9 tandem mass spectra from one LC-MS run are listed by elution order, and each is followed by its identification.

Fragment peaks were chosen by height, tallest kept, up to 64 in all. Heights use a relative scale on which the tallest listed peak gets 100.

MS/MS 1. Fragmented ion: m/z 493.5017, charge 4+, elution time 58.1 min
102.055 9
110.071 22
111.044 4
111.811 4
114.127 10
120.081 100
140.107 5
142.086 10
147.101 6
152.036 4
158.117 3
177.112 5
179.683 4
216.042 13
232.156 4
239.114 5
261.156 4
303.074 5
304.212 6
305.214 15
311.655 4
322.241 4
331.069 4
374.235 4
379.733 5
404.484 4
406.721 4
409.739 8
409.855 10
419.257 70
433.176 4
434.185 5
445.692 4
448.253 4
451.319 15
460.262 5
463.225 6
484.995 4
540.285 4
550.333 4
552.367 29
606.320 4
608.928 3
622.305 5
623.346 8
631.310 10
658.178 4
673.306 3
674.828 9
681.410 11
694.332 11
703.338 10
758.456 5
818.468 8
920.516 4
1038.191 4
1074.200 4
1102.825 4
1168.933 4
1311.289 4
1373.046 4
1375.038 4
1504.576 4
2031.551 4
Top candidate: (+304.21)-NFGSY(+79.97)VTHETK(+304.21)
Posterior probability: 99%
Runners-up: none
Calculated monoisotopic mass: 1969.9796 Da
Mass error: -1.0 ppm
Bonds covered: 9 of 10
Explained peaks: 102.055 E immonium, 110.071 H immonium, 120.081 F immonium, 216.042 Y(ph) immonium, 239.114 internal TH, 303.074 internal SY(+79.97)-CO, 305.214 intact tag, 331.069 internal SY(+79.97), 409.739 y4++, 419.257 b1+, 451.319 y1+, 460.262 y5++, 552.367 y2+, 606.320 b3-NH3+, 622.305 y7-H2O++, 623.346 b3+, 631.310 y7++, 674.828 y8++, 681.410 y3+, 694.332 y9-H2O++, 703.338 y9++, 818.468 y4+

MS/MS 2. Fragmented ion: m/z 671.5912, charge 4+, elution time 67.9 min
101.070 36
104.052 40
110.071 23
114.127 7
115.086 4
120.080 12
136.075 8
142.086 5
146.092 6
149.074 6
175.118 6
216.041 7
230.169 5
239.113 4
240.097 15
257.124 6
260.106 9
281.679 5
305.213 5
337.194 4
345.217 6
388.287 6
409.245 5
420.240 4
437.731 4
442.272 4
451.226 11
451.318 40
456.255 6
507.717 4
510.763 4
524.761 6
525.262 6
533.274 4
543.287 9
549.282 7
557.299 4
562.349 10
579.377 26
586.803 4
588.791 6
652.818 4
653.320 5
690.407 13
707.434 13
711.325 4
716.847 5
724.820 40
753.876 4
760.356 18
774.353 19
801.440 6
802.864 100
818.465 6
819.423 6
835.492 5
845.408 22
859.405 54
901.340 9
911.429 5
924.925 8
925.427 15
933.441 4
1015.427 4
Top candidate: (+304.21)-EDSARVY(+79.97)ENVGLMQQQK(+304.21)
Posterior probability: 98%
Runners-up: none
Calculated monoisotopic mass: 2682.3334 Da
Mass error: +0.9 ppm
Bonds covered: 9 of 16
Taxon: Homo sapiens
Explained peaks: 101.070 Q immonium, 104.052 M immonium, 136.075 Y immonium, 216.041 Y(ph) immonium, 257.124 internal QQ, 260.106 internal MQ, 281.679 y2-NH3++, 305.213 intact tag, 451.318 y1+, 549.282 b2+, 562.349 y2-NH3+, 579.377 y2+, 690.407 y3-NH3+, 707.434 y3+, 724.820 b9++, 774.353 b10++, 802.864 b11++, 818.465 y4-NH3+, 835.492 y4+, 859.405 b12++, 924.925 b13++, 925.427 b13++ isotope

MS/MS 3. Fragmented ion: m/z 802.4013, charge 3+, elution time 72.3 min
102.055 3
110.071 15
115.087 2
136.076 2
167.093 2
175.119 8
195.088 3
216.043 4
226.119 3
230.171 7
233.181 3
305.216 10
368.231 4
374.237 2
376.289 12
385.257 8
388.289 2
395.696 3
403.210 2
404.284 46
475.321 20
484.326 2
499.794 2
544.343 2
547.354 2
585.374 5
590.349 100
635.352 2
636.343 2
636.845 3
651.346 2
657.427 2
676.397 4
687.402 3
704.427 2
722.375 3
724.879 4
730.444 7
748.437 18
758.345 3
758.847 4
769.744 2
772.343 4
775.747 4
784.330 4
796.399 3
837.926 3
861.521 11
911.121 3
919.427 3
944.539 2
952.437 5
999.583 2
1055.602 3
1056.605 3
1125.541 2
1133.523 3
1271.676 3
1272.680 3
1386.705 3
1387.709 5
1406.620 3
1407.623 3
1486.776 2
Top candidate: (+304.21)-VADPAY(+79.97)LPT(+79.97)QQDVLRVR
Posterior probability: 90%
Runners-up: none
Calculated monoisotopic mass: 2404.1878 Da
Mass error: -2.4 ppm
Bonds covered: 5 of 16
Taxon: Homo sapiens
Explained peaks: 136.076 Y immonium, 175.119 y1+, 216.043 Y(ph) immonium, 305.216 intact tag, 376.289 a1+, 404.284 b1+, 475.321 b2+, 590.349 b3+, 687.402 b4+, 769.744 p-H3PO4+++, 796.399 p-H2O+++, 1387.709 y11-NH3+

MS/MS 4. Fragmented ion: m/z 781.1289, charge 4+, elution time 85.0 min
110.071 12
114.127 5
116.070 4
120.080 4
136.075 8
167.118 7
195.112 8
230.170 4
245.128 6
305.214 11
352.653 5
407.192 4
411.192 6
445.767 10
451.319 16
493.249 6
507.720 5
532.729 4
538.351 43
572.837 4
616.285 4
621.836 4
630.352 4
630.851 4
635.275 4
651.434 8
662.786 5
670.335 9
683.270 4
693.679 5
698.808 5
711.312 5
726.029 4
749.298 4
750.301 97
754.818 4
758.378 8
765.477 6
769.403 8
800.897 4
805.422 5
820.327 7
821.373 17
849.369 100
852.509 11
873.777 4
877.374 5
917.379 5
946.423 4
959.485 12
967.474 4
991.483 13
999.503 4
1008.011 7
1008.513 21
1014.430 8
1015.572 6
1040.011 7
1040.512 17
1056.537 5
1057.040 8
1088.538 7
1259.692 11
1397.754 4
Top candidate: (+304.21)-SY(+79.97)DVPPPPM(+15.99)EPDHPFYSNISK(+304.21)
Posterior probability: 98%
Runners-up: none
Calculated monoisotopic mass: 3120.4801 Da
Mass error: +2.1 ppm
Bonds covered: 13 of 20
Explained peaks: 110.071 H immonium, 120.080 F immonium, 136.075 Y immonium, 167.118 internal PP-CO, 195.112 internal PP, 245.128 internal PF, 305.214 intact tag, 451.319 y1+, 538.351 y2+, 621.836 y8-NH3++, 630.352 y8++, 630.851 y8++ isotope, 635.275 b2+, 651.434 y3+, 683.270 internal PPM(+15.99)EPD, 693.679 y15+++, 726.029 y16+++, 750.301 b3+, 758.378 y17+++, 765.477 y4+, 821.373 a4+, 849.369 b4+, 852.509 y5+, 946.423 b5+, 959.485 y14-CH4SO++, 991.483 y14++, 1008.011 y15-CH4SO++, 1015.572 y6+, 1040.011 y15++, 1040.512 y15++ isotope, 1056.537 y16-CH4SO++, 1057.040 y16-CH4SO++ isotope, 1088.538 y16++, 1259.692 y8+

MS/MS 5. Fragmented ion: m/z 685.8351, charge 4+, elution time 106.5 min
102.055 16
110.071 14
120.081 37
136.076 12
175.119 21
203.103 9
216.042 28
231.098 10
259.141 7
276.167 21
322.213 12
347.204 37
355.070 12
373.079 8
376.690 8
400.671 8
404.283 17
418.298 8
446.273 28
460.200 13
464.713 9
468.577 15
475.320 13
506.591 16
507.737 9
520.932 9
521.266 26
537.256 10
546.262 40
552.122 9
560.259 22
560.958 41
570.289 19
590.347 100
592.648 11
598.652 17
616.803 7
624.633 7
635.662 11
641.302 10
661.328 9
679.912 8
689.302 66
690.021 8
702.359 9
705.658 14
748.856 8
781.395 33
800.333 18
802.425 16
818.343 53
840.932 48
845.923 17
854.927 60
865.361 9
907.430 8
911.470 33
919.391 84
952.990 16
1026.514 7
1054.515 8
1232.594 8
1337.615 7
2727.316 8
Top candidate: (+304.21)-ILDFGLARQADEEMTGY(+79.97)VATR
Posterior probability: 90%
Runners-up: none
Calculated monoisotopic mass: 2739.3264 Da
Mass error: -5.5 ppm
Bonds covered: 6 of 20
Taxon: Homo sapiens
Explained peaks: 102.055 E immonium, 120.081 F immonium, 136.076 Y immonium, 175.119 y1+, 216.042 Y(ph) immonium, 259.141 y2-NH3+, 276.167 y2+, 347.204 y3+, 418.298 b1+, 446.273 y4+, 689.302 y5+, 1026.514 b16++

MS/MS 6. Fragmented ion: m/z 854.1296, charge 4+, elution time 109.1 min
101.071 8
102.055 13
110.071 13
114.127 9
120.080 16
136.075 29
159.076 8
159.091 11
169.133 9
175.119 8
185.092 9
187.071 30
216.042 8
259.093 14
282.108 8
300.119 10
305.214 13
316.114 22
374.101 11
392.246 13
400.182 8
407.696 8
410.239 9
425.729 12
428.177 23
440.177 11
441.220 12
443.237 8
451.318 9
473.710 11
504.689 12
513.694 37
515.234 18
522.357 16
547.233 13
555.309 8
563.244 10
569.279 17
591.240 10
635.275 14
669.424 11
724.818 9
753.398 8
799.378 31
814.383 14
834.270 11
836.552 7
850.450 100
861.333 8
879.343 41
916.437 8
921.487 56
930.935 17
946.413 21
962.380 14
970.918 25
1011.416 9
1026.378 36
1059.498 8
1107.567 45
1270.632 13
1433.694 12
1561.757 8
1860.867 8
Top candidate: (+304.21)-SY(+79.97)EDM(+15.99)IGEEVPSDQYYWAPLAQHER
Posterior probability: 99%
Runners-up: none
Calculated monoisotopic mass: 3412.4920 Da
Mass error: -0.8 ppm
Bonds covered: 15 of 24
Taxon: Homo sapiens
Explained peaks: 101.071 Q immonium, 102.055 E immonium, 110.071 H immonium, 136.075 Y immonium, 159.076 internal GE-CO, 159.091 W immonium, 175.119 y1+, 185.092 internal PS, 187.071 internal GE, 216.042 Y(ph) immonium, 259.093 internal EE, 282.108 internal PSD-H2O, 300.119 internal PSD, 305.214 intact tag, 316.114 internal GEE, 392.246 b1+, 410.239 internal PLAQ, 425.729 y7++, 428.177 internal PSDQ, 441.220 y3+, 569.279 y4+, 591.240 internal PSDQY, 635.275 b2+, 753.398 y6+, 850.450 y7+, 861.333 b4-H2O+, 879.343 b4+, 921.487 y8+, 930.935 y15++, 962.380 b5-CH4SO+, 1026.378 b5+, 1107.567 y9+, 1270.632 y10+, 1433.694 y11+, 1561.757 y12+, 1860.867 y15+

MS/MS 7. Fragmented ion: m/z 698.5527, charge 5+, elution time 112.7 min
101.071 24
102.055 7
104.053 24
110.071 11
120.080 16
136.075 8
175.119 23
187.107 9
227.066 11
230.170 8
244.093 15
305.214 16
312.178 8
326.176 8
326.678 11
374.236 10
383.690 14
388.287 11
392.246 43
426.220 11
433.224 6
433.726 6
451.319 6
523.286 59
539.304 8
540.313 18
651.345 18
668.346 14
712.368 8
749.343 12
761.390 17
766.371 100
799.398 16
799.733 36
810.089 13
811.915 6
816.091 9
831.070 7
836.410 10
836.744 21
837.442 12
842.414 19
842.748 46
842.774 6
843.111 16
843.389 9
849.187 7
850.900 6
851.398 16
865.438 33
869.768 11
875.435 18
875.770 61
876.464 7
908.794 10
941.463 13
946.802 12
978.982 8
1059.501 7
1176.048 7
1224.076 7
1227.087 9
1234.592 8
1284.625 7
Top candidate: (+304.21)-SMQDVVEDFK(+304.21)NK(+304.21)Y(+79.97)EDEINHR
Posterior probability: 99%
Runners-up: none
Calculated monoisotopic mass: 3487.7265 Da
Mass error: +0.2 ppm
Bonds covered: 13 of 19
Taxon: Homo sapiens
Explained peaks: 101.071 Q immonium, 102.055 E immonium, 104.053 M immonium, 110.071 H immonium, 120.080 F immonium, 136.075 Y immonium, 175.119 y1+, 244.093 internal QD, 305.214 intact tag, 312.178 y2+, 392.246 b1+, 426.220 y3+, 523.286 b2+, 539.304 y4+, 651.345 b3+, 668.346 y5+, 749.343 b4-NH3+, 766.371 b4+, 799.398 y13+++, 799.733 y13+++ isotope, 837.442 a5+, 842.414 y14+++, 842.748 y14+++ isotope, 851.398 y10++, 865.438 b5+, 875.435 y15+++, 946.802 y17+++

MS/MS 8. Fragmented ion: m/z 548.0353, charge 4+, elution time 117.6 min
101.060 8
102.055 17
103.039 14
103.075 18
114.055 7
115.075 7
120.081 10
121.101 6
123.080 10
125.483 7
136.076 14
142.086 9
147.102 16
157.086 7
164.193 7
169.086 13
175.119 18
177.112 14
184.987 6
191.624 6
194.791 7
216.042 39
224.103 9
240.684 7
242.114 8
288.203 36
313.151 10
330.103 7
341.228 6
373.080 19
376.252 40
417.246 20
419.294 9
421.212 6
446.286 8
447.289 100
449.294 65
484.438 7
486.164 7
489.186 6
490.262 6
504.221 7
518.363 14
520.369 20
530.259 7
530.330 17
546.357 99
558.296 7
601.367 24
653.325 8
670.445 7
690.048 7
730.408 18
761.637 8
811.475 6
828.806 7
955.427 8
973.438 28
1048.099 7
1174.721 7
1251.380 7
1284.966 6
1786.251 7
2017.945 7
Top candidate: (+304.21)-AAVPSGASTGIY(+79.97)EALELR
Posterior probability: 99%
Runners-up: none
Calculated monoisotopic mass: 2188.1102 Da
Mass error: +0.9 ppm
Bonds covered: 10 of 17
Explained peaks: 102.055 E immonium, 136.076 Y immonium, 175.119 y1+, 216.042 Y(ph) immonium, 224.103 internal PSG-H2O, 242.114 internal PSG, 288.203 y2+, 313.151 internal PSGA, 373.080 internal Y(+79.97)E, 376.252 b1+, 417.246 y3+, 419.294 a2+, 447.289 b2+, 486.164 internal IY(+79.97)E, 518.363 a3+, 530.330 y4+, 546.357 b3+, 601.367 y5+, 730.408 y6+, 955.427 y7-H2O+, 973.438 y7+

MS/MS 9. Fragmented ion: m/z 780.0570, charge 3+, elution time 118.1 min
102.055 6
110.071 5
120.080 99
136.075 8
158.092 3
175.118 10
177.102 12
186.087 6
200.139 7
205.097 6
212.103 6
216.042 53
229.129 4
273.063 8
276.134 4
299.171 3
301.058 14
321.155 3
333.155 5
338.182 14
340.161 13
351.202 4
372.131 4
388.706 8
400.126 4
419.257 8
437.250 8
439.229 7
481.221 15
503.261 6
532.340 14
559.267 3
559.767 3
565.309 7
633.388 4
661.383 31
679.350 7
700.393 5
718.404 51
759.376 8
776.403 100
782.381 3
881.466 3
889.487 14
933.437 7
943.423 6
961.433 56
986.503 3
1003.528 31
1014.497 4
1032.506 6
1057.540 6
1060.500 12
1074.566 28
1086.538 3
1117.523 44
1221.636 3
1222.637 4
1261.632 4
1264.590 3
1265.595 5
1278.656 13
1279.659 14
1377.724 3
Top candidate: (+304.21)-NLEGY(+79.97)VGFANLPNQVYR
Posterior probability: 99%
Runners-up: none
Calculated monoisotopic mass: 2337.1479 Da
Mass error: +0.5 ppm
Bonds covered: 16 of 16
Taxon: Homo sapiens
Explained peaks: 102.055 E immonium, 120.080 F immonium, 136.075 Y immonium, 158.092 y1-NH3+, 175.118 y1+, 177.102 internal GF-CO, 186.087 internal AN, 205.097 internal GF, 212.103 internal PN, 216.042 Y(ph) immonium, 273.063 internal GY(+79.97)-CO, 276.134 internal GFA, 299.171 internal ANL, 301.058 internal GY(+79.97), 321.155 y2-NH3+, 333.155 internal FAN, 338.182 y2+, 340.161 internal PNQ, 388.706 y6++, 400.126 internal GY(+79.97)V, 419.257 b1+, 437.250 y3+, 439.229 internal NLPN, 532.340 b2+, 565.309 y4+, 633.388 a3+, 661.383 b3+, 679.350 y5+, 700.393 b4-H2O+, 718.404 b4+, 759.376 y6-NH3+, 776.403 y6+, 889.487 y7+, 933.437 a5+, 943.423 b5-H2O+, 961.433 b5+, 986.503 y8-NH3+, 1003.528 y8+, 1032.506 a6+, 1057.540 y9-NH3+, 1060.500 b6+, 1074.566 y9+, 1117.523 b7+, 1221.636 y10+, 1222.637 y10+ isotope, 1261.632 y11-NH3+, 1264.590 b8+, 1265.595 b8+ isotope, 1278.656 y11+, 1279.659 y11+ isotope, 1377.724 y12+

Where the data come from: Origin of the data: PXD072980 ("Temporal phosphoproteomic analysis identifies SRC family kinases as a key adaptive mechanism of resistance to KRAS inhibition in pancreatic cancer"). Source organism: Homo sapiens. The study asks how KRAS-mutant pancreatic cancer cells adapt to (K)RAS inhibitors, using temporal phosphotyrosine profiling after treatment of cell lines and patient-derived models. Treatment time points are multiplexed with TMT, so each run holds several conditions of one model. Recorded for this sample: material: pancreatic cancer cells. The proteins underwent trypsin digestion. Data were collected with HCD fragmentation on Orbitrap Exploris 480.